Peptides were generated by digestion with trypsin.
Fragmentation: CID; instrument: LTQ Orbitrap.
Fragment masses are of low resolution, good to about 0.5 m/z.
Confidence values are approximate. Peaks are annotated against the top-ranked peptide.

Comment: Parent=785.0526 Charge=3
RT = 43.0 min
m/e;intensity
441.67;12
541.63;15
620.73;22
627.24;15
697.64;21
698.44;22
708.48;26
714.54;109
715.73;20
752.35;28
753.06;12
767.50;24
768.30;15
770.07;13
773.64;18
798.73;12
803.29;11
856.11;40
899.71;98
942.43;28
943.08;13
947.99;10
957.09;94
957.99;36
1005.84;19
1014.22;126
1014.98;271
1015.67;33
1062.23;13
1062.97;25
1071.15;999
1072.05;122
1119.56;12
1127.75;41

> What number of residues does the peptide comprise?
The peptide is 20 residues long.

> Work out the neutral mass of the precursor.
It comes to 2352.136 Da, via (m/z − 1.00728) × 3.

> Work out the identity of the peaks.
620.73 y9^2 | 856.11 y14^2 | 899.71 y15^2 +S | 957.09 y16^2 +D | 1014.22 y17^2 +D | 1071.15 y18^2 +L | 714.54 y18^3 | 1127.75 y19^2 +L | 752.35 y19^3 | 942.43 b9-NH3

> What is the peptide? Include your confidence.
VLLDDSDNSPGFKFNEWELK (almost certain)

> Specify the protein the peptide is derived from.
Proline--tRNA ligase (proS, A0A2T5I971), residues 317 to 336.

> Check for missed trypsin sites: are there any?
1, namely after K13.

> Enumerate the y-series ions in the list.
y9, y14, y15, y16, y17, y18 and y19.

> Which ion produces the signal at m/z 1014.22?
m/z 1014.22 is labelled y17^2, which refers to the last 17 residues (DDSDNSPGFKFNEWELK), charge 2+.